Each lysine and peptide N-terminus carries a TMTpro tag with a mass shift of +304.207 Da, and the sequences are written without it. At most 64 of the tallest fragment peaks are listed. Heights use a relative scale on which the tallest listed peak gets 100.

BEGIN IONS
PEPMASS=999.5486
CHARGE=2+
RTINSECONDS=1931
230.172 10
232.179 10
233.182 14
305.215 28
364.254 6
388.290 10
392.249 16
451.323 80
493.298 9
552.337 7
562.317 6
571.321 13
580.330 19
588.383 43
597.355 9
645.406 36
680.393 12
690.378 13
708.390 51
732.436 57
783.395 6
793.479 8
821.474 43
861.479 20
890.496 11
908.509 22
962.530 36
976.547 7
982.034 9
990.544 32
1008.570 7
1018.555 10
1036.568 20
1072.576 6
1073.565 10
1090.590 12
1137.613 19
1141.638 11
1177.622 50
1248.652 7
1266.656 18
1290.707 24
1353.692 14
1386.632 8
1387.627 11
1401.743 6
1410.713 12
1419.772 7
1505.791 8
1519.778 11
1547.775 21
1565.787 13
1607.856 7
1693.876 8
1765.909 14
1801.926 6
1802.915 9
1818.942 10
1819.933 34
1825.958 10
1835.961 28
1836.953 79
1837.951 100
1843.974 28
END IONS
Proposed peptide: STSQLSQTESGHK
Confidence in the match: very high, 99%
Modifications: only the fixed ones; Chemical formula: C71[13C]14H142N20[15N]4O30; Calculated monoisotopic mass: 1997.0675 Da; Precursor error: +7.6 ppm; Intensity explained: 63%; Bonds covered: 12 of 12; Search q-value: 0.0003; Protein: Regulating synaptic membrane exocytosis protein 1 (Rims1, Q99NE5); Residues: 1219-1231; Organism: Mus musculus
Labelled peaks:
tag ion 305.215
a1 364.254
b1 392.249
y1 451.323
b2 493.298
a3 552.337
b3-H2O 562.317
b3 580.330
y2 588.383
y3 645.406
a4 680.393
b4-H2O 690.378
b4 708.390
y4 732.436
a5 793.479
b5 821.474
y5 861.479
b6-H2O 890.496
b6 908.509
y6 962.530
p-H2O²⁺ 990.544
a7 1008.570
b7-H2O 1018.555
b7 1036.568
y7-H2O 1072.576
y7-NH3 1073.565
y7 1090.590
b8 1137.613
y8 1177.622
b9-H2O 1248.652
b9 1266.656
y9 1290.707
b10 1353.692
y10-NH3 1401.743
b11 1410.713
y11 1505.791
a12 1519.778
b12 1547.775

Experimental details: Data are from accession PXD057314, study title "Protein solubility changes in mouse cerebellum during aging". The sample was prepared from Mus musculus. Recorded for this sample: run type: fraction series; material: cerebellum; fraction: 64. Digestion was done with trypsin. Acquired on Orbitrap Exploris 480 with HCD.